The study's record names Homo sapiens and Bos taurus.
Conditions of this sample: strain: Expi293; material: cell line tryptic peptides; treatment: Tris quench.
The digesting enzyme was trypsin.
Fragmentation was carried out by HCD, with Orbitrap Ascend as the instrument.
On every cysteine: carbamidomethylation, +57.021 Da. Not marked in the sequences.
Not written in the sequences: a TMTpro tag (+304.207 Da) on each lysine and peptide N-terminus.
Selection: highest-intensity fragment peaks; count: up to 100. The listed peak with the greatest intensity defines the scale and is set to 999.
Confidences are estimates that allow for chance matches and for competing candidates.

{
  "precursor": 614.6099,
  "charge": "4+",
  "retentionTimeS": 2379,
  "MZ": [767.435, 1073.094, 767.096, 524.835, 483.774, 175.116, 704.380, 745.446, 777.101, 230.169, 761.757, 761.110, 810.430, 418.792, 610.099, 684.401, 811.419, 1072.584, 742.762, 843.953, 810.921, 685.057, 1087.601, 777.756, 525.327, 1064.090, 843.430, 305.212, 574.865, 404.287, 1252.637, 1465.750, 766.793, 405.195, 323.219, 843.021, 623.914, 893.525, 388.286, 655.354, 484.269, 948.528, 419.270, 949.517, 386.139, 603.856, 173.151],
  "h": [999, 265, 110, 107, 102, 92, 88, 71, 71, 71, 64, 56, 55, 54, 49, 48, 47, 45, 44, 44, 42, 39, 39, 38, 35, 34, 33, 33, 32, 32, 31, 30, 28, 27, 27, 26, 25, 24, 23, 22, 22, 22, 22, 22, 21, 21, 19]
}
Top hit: VKPDVVQDKETER (confident, 99%)
Mods: only the fixed ones | Elemental formula: C89[13C]21H186N22[15N]6O33 | Calculated mass: 2454.4264 Da | Precursor error: -6.5 ppm | Matched intensity: 23% | Backbone bonds with an ion: 6 of 12 | Taxon: Homo sapiens | Precursor neutral mass: 2454.410 Da | Order taken from the database: P3-D4, Q7-D8, K9-E12
Annotated peaks: y1 175.116; intact tag 305.212; b1 404.287; b2++ 418.792; y5++ 483.774; b4++ 524.835; b6++ 623.914; y9++ 704.380; b8++ 745.446; b12+++ 761.110; y11++ 810.430; y5-H2O 948.528; y5-NH3 949.517